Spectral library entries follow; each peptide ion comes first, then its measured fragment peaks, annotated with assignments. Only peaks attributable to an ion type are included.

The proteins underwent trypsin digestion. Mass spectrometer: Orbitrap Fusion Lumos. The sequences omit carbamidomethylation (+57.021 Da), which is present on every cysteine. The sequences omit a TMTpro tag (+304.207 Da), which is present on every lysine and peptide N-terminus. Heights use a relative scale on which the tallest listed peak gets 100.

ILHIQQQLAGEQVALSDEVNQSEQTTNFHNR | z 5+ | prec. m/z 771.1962
175.118; 15% y1+,
187.071; 17% internal GE,
332.109; 15% internal SDE,
426.222; 15% y3+,
519.321; 22% b6++,
583.353; 100% b7++,
639.895; 82% b8++,
668.440; 14% b3+,
675.414; 83% b9++,
703.924; 51% b10++,
768.445; 58% b11++,
788.375; 20% y6+,
832.476; 62% b12++,
889.426; 18% y7+,
953.414; 20% y16++,
953.918; 26% y16++ M+1,
1017.483; 17% y8+,
1146.522; 15% y9+,
1233.557; 25% y10+
Estimated confidence: very high